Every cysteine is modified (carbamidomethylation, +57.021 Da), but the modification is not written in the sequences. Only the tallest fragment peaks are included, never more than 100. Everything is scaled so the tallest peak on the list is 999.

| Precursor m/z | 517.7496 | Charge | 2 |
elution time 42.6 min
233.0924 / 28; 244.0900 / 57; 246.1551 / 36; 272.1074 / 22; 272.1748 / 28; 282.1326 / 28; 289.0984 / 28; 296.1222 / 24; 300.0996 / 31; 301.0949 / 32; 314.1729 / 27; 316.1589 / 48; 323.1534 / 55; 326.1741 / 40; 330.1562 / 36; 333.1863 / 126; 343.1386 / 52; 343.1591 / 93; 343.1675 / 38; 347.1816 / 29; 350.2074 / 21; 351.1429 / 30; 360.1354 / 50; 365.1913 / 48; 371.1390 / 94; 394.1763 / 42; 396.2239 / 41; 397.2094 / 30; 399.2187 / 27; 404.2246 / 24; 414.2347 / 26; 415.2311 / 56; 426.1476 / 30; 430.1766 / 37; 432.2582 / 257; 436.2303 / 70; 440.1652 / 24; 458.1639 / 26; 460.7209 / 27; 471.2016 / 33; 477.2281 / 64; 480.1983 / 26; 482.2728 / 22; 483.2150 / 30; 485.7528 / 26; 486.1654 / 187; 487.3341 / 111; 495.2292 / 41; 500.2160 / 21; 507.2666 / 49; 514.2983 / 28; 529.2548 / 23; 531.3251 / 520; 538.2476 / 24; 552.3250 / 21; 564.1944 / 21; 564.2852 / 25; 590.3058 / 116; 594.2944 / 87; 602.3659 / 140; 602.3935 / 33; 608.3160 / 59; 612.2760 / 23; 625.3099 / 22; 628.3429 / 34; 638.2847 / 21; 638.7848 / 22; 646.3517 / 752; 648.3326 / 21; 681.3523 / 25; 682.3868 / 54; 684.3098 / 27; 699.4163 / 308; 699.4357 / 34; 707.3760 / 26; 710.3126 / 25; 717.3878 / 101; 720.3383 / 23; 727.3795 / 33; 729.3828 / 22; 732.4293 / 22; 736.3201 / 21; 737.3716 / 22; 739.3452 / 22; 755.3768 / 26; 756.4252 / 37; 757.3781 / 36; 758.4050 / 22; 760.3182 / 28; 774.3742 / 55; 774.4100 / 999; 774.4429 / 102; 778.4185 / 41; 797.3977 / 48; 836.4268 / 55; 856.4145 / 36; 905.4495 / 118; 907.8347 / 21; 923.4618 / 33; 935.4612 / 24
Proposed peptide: EMGADVVSAR
How sure: secure, 99%
PTMs: none
Formula: C41H71N13O16S
Calculated mass: 1033.4862 Da
Precursor error: -1.5 ppm
From protein: Uncharacterized protein C12B10.02c (SPAC12B10.02c, Q10436)
Protein's organism: Schizosaccharomyces pombe
Peak labels: 246.1551: y2; 333.1863: y3; 432.2582: y4; 531.3251: y5; 646.3517: y6; 717.3878: y7; 774.4100: y8; 905.4495: y9; 316.1589: y3-17; 415.2311: y4-17; 514.2983: y5-17; 628.3429: y6-18; 757.3781: y8-17; 300.0996: b3-18; 371.1390: b4-18; 486.1654: b5-18; 233.0924: a2; 314.1729: int. DVV; 343.1591: int. GADV

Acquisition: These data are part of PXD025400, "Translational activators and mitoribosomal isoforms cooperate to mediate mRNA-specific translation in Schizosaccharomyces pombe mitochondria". This sample is of Schizosaccharomyces pombe 927 origin. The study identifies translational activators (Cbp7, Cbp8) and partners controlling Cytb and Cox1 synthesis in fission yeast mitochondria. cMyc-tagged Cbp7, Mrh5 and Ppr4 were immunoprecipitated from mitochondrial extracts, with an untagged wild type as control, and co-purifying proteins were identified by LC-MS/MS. Digest: trypsin. Spectrometer: timsTOF Pro.